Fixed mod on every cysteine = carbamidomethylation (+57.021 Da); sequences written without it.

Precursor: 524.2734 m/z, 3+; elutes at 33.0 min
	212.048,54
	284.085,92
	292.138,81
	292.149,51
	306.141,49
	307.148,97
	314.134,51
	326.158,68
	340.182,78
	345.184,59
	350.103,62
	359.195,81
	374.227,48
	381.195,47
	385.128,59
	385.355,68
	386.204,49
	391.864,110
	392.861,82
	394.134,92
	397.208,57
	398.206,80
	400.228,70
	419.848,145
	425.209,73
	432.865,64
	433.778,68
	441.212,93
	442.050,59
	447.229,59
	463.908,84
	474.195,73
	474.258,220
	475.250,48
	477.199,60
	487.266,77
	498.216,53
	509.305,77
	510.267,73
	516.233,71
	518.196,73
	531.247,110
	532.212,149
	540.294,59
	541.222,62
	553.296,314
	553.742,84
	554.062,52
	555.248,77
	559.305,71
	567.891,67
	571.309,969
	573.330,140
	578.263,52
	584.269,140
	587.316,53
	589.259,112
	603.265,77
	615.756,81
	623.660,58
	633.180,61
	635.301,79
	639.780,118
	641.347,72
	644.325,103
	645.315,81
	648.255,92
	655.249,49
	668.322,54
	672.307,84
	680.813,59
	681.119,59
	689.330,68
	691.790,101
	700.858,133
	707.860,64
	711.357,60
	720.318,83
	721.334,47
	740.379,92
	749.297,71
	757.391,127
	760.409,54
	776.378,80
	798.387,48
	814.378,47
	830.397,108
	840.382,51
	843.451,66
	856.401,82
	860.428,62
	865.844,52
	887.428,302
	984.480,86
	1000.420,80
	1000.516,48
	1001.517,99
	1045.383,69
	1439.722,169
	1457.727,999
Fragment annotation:
| m/z | ion |
|---|---|
| 474.258 | y4 |
| 757.391 | y6 |
| 644.325 | y11^2 |
| 700.858 | y12^2 |
| 1457.727 | y13 |
| 571.309 | b6 |
| 1000.516 | b9 |
| 359.195 | y3-H2O |
| 1439.722 | y13-H2O |
| 553.296 | b6-H2O |
| 668.322 | b7-H2O |
| 381.195 | internal WPP |
Call: IGLDATDKWPPETK
Match confidence: high, 99%
Monoisotopic mass: 1569.8039 Da
Mass error: -3.5 ppm
Intensity explained: 33%
Source protein: 3-polyprenyl-4-hydroxybenzoate decarboxylase (CCNA_00315, A0A0H3C3A6)
Species: Caulobacter vibrioides
Measured neutral mass: 1569.798 Da

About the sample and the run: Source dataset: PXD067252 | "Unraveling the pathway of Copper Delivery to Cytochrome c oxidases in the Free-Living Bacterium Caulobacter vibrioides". The sample originates from Caulobacter vibrioides NA1000. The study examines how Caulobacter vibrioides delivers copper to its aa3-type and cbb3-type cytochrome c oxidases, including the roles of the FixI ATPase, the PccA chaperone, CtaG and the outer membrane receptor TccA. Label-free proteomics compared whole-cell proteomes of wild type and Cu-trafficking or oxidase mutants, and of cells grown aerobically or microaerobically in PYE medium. Digest: trypsin. Spectra from timsTOF Pro.